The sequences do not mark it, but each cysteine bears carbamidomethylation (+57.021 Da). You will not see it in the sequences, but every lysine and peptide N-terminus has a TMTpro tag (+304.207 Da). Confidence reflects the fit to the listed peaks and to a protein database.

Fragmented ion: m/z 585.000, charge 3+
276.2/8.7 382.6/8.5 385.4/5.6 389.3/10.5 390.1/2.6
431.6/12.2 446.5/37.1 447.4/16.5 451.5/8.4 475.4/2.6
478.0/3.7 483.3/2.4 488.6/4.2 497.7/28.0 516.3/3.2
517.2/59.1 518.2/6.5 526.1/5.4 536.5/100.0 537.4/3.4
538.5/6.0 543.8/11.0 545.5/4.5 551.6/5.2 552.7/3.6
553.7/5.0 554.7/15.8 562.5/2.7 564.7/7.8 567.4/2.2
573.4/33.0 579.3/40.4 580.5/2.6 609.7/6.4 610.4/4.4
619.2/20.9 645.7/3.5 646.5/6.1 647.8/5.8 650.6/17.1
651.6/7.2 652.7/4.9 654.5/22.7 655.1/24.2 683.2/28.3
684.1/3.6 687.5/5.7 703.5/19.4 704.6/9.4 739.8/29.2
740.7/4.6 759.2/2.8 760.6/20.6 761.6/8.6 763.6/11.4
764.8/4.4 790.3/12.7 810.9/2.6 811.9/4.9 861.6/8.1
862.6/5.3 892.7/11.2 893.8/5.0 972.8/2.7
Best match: FVVLETGGEAGITR (99%)
PTMs: only the fixed ones | Cleavages seen: 12 of 13 | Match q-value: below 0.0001 | Protein match: Zinc finger CCCH-type antiviral protein 1 (ZC3HAV1, Q7Z2W4) | Location: 49-62 | Measured neutral mass: 1751.978 Da | Order taken from the database: F1-V2
Peak labels: 276.2 -> y(2), 389.3 -> y(3), 446.5 -> y(4), 646.5 -> y(6), 703.5 -> y(7), 760.6 -> y(8), 861.6 -> y(9), 431.6 -> y(9)²⁺, 551.6 -> b(2), 650.6 -> b(3), 763.6 -> b(4), 382.6 -> b(4)²⁺, 892.7 -> b(5), 497.7 -> b(6)²⁺, 526.1 -> b(7)²⁺, 554.7 -> b(8)²⁺, 619.2 -> b(9)²⁺, 654.5 -> b(10)²⁺, 683.2 -> b(11)²⁺, 739.8 -> b(12)²⁺, 790.3 -> b(13)²⁺, 517.2 -> b(7)-H2O²⁺ or y(5), 579.3 -> precursor-H2O³⁺, 704.6 -> y(7) iso1, 761.6 -> y(8) iso1, 764.8 -> b(4) iso1, 862.6 -> y(9) iso1, 893.8 -> b(5) iso1

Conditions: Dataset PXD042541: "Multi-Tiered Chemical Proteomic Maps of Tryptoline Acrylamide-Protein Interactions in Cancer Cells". The material is from Homo sapiens. Experimental condition: strain: Ramos; material: cells. Peptides were generated by digestion with trypsin. Fragmentation mode: CID. Low-resolution MS/MS; allow 0.5 m/z on fragment masses.